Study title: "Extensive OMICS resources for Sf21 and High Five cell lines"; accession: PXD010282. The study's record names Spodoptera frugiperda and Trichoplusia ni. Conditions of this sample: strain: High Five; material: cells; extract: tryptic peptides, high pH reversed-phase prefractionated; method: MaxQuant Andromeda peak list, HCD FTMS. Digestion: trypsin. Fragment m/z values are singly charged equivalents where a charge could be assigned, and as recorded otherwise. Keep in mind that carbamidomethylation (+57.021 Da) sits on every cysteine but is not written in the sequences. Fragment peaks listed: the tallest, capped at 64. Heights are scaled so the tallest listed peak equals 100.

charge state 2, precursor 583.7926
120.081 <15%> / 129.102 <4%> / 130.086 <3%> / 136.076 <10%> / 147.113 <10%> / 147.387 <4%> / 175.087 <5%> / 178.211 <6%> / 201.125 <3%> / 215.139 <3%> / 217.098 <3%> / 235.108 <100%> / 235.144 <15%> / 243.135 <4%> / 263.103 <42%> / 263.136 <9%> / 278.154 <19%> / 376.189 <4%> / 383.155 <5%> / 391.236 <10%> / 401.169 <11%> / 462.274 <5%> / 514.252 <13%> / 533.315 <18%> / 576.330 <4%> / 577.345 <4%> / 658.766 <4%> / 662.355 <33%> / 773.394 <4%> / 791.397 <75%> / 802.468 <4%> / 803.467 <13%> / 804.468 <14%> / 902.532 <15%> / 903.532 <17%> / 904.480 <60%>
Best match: DFLEEAAIMK
Confidence in the match: 99%
Next best: none close
PTMs: none
Molecular formula: C52H83N11O17S
Error: +1.5 ppm
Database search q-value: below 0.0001
Source protein: Tyrosine-protein kinase (LOC118275722, A0A9R0DEI7)
Location: 310-319
Order taken from the database: D1-F2
Fragment matches: immonium F at 120.081, y(1)-H2O at 129.102, y(1)-NH3 at 130.086, y(1) at 147.113, LE-CO internal at 215.139, a(2) at 235.108, LE internal at 243.135, b(2) at 263.103, y(2) at 278.154, b(3) at 376.189, y(3) at 391.236, EEAA internal at 401.169, y(4) at 462.274, y(5) at 533.315, y(6) at 662.355, y(7)-H2O at 773.394, y(7) at 791.397, y(8) at 904.480